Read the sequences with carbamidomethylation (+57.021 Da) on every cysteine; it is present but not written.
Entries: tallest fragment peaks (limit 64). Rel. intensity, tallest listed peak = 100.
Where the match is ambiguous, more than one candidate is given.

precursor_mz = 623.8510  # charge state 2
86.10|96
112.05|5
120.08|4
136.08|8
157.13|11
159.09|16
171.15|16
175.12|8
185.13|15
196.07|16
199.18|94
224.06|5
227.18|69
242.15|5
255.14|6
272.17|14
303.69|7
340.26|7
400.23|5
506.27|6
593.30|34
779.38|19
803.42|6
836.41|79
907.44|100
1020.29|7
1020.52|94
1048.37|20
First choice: LIIAGWSAYPR
Estimated probability: 99%
Alternatives: none found
Modifications: none | Molecular formula: C60H91N15O14 | Theoretical neutral mass: 1245.6870 Da | Intensity explained: 88% | Bond coverage: 8 of 10 | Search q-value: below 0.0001 | Species: Amycolatopsis mediterranei | Precursor neutral mass: 1245.687 Da | Order taken from the database: A8-Y9
Labelled peaks:
86.10,immonium L/I
136.08,immonium Y
157.13,internal-IA-CO
159.09,immonium W
175.12,y1+
185.13,internal-IA
199.18,a2+
227.18,b2+
242.15,internal-IAG
255.14,y2-NH3+
272.17,y2+
340.26,b3+
506.27,y4+
593.30,y5+
779.38,y6+
836.41,y7+
907.44,y8+
1020.52,y9+

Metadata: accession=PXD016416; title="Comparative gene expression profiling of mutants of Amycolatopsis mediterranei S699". The sample material stems from Amycolatopsis mediterranei S699. Experimental condition: material: cells. Proteins were proteolysed with trypsin. The instrument in this experiment was Q Exactive.